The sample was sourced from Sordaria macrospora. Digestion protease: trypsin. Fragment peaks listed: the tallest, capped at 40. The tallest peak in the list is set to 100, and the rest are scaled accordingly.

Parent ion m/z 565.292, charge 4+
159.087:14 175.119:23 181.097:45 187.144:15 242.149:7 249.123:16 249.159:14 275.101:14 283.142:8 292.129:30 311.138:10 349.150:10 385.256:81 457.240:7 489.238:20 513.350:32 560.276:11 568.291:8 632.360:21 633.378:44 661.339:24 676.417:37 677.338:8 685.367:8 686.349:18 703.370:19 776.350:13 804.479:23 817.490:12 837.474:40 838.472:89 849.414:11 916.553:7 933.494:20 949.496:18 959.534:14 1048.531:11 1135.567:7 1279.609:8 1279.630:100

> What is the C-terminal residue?
Arginine, i.e. R.

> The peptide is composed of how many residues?
19 amino acid residues.

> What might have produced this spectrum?
LQNTVFYLGSSDEQYKPIR
How sure: almost certain

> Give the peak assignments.
- 1279.630: y11
- 385.256: y3
- 676.417: y5
- 513.350: y4
- 292.129: internal QY
- 804.479: y6
- 175.119: y1
- 703.370: b6
- 686.349: b6-NH3
- 1048.531: y8
- 849.414: b7-NH3
- 311.138: internal FY
- 685.367: b6-H2O
- 283.142: internal FY-CO
- 568.291: y9++
- 1135.567: y9
- 457.240: b4
- 242.149: b2